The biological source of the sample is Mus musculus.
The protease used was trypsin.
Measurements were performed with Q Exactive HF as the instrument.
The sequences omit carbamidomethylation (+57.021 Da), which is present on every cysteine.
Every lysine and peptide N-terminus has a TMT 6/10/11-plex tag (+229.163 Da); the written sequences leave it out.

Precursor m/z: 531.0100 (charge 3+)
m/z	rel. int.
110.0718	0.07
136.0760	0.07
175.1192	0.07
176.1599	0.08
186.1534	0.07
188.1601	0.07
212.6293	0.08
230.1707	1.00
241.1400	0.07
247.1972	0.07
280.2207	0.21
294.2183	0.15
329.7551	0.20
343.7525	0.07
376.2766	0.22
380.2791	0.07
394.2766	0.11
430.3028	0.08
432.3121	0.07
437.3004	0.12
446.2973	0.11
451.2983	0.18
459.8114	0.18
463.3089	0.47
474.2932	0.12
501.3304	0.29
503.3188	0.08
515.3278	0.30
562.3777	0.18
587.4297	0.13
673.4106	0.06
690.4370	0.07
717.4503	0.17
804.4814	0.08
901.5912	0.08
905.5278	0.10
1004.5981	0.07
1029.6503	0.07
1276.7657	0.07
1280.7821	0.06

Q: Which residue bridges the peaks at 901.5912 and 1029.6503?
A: Spacing 128.0591 -> glutamine (Q), residue mass 128.0586.

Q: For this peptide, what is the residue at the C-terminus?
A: Lysine, written K.

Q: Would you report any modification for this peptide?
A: No.

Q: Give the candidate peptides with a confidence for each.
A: KVTNQVSK [confident, 98%]

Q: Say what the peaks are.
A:
376.2766: y1
463.3089: y2
562.3777: y3
690.4370: y4
804.4814: y5
905.5278: y6
1004.5981: y7
587.4297: b1
294.2183: b1++
343.7525: b2++
394.2766: b3++
901.5912: b4
451.2983: b4++
1029.6503: b5
515.3278: b5++
673.4106: y4-NH3
230.1707: intact tag

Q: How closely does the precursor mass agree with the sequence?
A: Calculation gives m/z 531.0097, hence an error of +0.5 ppm.

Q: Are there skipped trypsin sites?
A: 1 found, after K1.

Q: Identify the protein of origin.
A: Nebulin (Neb, A0A571BF58), residues 262 to 269; it is shared, with other genes numbering 1.